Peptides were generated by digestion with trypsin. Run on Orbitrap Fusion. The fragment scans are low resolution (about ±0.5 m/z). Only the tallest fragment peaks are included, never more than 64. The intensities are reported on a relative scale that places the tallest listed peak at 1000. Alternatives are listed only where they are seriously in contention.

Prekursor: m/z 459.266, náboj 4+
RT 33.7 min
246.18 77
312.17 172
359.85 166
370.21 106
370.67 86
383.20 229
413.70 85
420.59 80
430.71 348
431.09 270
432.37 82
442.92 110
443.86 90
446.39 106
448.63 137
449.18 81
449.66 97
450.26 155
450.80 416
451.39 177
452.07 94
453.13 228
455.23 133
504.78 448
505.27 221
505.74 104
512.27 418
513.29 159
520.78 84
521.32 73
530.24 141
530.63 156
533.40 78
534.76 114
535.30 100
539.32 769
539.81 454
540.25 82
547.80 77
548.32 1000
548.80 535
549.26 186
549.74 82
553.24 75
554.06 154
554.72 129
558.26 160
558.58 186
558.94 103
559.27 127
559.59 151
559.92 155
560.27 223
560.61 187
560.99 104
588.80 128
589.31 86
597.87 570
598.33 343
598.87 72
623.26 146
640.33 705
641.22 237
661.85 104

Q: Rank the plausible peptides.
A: (tmtpro)-K(tmtpro)GDVSVQEHAR
Assignment confidence: very high

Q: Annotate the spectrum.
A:
y(2)	246.18
y(6)^2	370.21
y(3)	383.20
y(7)^2	413.70
b(4)^2	504.78
y(4)	512.27
y(4) isotope	513.29
y(9)^2	520.78
b(5)^2	548.32
b(6)^2	597.87
y(5)	640.33
y(5) isotope	641.22

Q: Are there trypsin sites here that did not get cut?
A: The number of missed sites is 1: after K1.

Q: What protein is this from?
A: Contactin 3 (CNTN3, F7HRQ9), residues 445 to 455 (not unique: other genes encoding it, 1).